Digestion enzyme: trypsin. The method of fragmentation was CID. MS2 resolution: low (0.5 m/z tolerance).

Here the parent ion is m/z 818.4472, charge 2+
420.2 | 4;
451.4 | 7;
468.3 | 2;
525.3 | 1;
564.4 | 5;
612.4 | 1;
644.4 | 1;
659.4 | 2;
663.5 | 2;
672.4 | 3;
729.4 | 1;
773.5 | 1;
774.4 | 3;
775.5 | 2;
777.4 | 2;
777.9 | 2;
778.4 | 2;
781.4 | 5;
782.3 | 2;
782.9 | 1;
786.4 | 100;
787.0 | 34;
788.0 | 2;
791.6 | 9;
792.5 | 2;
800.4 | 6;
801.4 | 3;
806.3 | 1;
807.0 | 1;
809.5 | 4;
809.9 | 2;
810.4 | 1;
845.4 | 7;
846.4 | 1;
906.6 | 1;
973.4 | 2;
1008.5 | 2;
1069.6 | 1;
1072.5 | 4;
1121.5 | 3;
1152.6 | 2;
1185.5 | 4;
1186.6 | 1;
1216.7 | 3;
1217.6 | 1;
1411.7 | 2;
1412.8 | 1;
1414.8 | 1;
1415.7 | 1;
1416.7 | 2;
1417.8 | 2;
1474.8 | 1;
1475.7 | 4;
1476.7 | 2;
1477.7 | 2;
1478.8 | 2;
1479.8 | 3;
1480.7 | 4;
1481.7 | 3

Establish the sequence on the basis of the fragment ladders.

Precursor (2+) at m/z 818.4472: neutral mass 1634.880 Da.

y ladder, read from the C-terminal end, beginning with water plus a proton (19.018):
y1 451.4: +432.4 = K(+304.21)
y2 564.4: +113.0 = L/I
y3 663.5: +99.1 = V
y4 791.6: +128.1 = Q
y 1216.7: +425.1 = an unresolved gap
Intact peptide (MH+) less the final y ion: 419.2 = D with the terminal +304.21

We read the b series from the N-terminus, starting from a proton (1.007):
b1 420.2: +419.2 = D with the terminal +304.21
b 845.4: +425.2 = an unresolved gap
b 973.4: +128.0 = Q
b 1072.5: +99.1 = V
b 1185.5: +113.0 = L/I
Interval from the last b ion to the full peptide (MH+ less H2O): 432.4 = K(+304.21)

Partial sequence: (tmtpro)-D<425.2>QVLK(tmtpro). L stands for leucine or isoleucine, which have the same mass.

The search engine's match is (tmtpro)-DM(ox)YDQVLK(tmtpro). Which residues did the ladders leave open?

425.2 = M(ox)YD (calculated 425.126)
Total: 1634.883 Da calculated, 1634.880 Da from the precursor.

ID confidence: 99%
Assigned peaks: y4 = 791.6 | y1 = 451.4 | b4 = 845.4 | y2 = 564.4 | b1 = 420.2 | precursor-H2O(2+) = 809.5 | b7 = 1185.5 | b6 = 1072.5 | y7 = 1216.7 | y4-NH3 = 774.4 | y4 isotope = 792.5 | y3 = 663.5 | b5 = 973.4 | y4-NH3 isotope = 775.5 | b7 isotope = 1186.6 | y7 isotope = 1217.6 | b4 isotope = 846.4